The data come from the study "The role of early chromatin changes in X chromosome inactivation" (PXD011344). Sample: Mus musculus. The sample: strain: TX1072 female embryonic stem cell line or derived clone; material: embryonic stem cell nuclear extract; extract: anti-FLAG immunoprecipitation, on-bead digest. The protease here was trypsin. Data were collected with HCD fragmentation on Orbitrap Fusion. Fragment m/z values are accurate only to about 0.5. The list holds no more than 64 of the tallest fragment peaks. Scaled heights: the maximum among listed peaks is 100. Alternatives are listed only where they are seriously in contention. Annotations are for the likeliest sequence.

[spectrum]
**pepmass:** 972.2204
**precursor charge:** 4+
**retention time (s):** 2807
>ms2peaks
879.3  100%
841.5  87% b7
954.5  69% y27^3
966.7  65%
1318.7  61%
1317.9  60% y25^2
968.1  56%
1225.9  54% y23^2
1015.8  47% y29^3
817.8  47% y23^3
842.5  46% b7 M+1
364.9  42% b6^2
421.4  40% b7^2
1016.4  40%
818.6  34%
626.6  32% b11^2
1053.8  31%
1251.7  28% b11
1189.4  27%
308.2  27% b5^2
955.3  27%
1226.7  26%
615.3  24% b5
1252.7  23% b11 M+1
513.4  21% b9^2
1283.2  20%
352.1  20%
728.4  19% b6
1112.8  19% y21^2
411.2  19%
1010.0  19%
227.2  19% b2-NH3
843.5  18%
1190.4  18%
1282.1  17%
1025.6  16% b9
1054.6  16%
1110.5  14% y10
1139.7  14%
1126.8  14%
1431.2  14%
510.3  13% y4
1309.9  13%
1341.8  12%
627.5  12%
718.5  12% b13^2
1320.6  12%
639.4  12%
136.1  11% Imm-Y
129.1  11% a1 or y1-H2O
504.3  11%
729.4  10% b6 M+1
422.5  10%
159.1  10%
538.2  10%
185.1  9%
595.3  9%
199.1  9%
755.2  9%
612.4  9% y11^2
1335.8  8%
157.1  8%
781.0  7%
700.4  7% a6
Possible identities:
1. RSFSHLLPSPEPSPEGSYVGQHSQGLGGHYADSYLK as its M+1 isotope (moderate)
2. RSFSHLLPSPEPSPEGSYVGQHSQ[+0.9840]GLGGHYADSYLK (very weak)
3. RSFSHLLPSPEPSPEGSYVGQ[+0.9840]HSQGLGGHYADSYLK (very weak)
Precursor neutral mass: 3884.852 Da (M+1 peak)